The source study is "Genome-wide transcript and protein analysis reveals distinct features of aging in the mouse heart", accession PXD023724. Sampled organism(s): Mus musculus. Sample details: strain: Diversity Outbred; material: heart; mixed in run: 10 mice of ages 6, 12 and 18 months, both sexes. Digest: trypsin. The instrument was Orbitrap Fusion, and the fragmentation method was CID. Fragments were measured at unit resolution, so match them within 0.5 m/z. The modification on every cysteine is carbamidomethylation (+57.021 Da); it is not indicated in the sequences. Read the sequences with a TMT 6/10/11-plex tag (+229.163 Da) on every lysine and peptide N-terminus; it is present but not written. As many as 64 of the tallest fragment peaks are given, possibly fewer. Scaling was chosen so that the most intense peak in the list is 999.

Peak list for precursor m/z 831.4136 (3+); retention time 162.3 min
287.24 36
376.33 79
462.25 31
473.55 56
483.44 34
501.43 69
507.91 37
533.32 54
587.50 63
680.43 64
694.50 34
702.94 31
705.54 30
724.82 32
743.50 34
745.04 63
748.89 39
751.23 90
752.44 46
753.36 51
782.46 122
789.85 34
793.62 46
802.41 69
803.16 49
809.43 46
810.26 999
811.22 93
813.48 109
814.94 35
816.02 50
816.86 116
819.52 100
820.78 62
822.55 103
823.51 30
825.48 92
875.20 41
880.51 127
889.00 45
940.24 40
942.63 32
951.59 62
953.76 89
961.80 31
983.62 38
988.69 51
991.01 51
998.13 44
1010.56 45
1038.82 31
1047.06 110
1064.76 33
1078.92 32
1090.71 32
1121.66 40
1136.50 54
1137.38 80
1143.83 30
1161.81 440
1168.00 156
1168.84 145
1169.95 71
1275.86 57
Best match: GITWGEDTLM[Oxidation]EYLENPK plus a sodium ion in place of a proton (+21.982 Da), site not determined
Match confidence: fairly confident, 90%
Close rivals: none
From protein: Cytochrome c, somatic (Cycs, P62897)
Location: 57-73
Measured neutral mass: 2491.219 Da
Annotation: 287.24 (b1), 376.33 (y1), 483.44 (b3-H2O), 501.43 (b3), 587.50 (y3), 751.23 (b11++), 810.26 (y11++), 825.48 (precursor-H2O+++), 875.20 (y12++), 889.00 (b13++), 953.76 (b14++), 988.69 (b7), 1010.56 (b15++), 1047.06 (y15++), 1143.83 (y7)